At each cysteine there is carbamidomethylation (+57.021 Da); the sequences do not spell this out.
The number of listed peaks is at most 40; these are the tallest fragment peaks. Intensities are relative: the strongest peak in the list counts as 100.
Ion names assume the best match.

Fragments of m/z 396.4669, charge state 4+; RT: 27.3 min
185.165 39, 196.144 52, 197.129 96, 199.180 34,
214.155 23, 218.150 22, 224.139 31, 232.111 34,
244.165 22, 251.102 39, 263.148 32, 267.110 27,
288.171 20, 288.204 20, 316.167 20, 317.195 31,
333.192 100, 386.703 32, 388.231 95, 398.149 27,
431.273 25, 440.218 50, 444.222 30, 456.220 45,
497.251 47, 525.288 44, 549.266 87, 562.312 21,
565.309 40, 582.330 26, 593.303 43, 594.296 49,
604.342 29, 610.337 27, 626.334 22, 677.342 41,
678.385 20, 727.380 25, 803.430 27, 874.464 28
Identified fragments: 263.148: y(5)++ | 317.195: y(3)+ | 388.231: y(4)+ | 525.288: y(5)+ | 626.334: y(6)+ | 727.380: y(7)+ | 874.464: y(8)+
Potential peptides:
  VGPRGEIFTTHAAAR - 90%
Formula: C69H111N23O20 | Explained intensity: 18% | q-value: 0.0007 | Observed mass: 1581.838 Da

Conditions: The analysed material came from Leishmania mexicana MHOM/GT/2001/U1103. Experimental condition: strain: MHOM/GT/2001/U1103 Cas9 T7; material: flagellar skeletons (axonemes) of promastigotes; genotype: parental (Cas9 T7); extract: detergent- and salt-insoluble flagellar skeleton fraction. Digestion protease: trypsin. MS/MS on Q Exactive, fragmentation by HCD.